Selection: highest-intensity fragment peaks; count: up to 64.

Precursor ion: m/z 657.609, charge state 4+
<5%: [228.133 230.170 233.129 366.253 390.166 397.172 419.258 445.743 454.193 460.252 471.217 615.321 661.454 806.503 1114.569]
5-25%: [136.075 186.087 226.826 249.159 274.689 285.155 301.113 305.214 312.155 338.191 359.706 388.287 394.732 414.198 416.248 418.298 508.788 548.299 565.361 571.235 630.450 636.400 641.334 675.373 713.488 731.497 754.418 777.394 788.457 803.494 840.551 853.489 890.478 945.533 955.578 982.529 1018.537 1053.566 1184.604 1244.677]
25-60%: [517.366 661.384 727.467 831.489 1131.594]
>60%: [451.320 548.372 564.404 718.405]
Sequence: [TMTpro]-LVITPVDGSDPYEEM[Oxidation]IPK[TMTpro] (fairly confident)
PTMs: a TMTpro tag on the N-terminus, oxidation on M15 and a TMTpro tag on K18
Formula: C106[13C]14H193N21[15N]4O37S
Theoretical neutral mass: 2626.4061 Da
Share of listed intensity explained: 30%
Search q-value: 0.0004
Residues the ladder does not order: P5-P11, Y12-M15
Fragment assignments:
y1 451.320
y2 548.372
y2^2 274.689
y3 661.454
y7^2 615.321
b1 418.298
b2 517.366
b3 630.450
b4 731.497
b4-18 713.488
internal PVD 312.155
internal PYE 390.166
internal PVDGSD 571.235
Imm-Y 136.075
intact tag 305.214
Likely interfering peptide: [TMTpro]-NELGINADLYLK[TMTpro] (3+, m/z 657.72): b2 548.299, y2 564.404, b3 661.384, b4 718.405, y3 727.467, b5 831.489, y4 840.551, b6 945.533, y5 955.578, b8 1131.594, b9 1244.677

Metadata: Digestion enzyme: trypsin. The spectra were recorded on Orbitrap Fusion Lumos.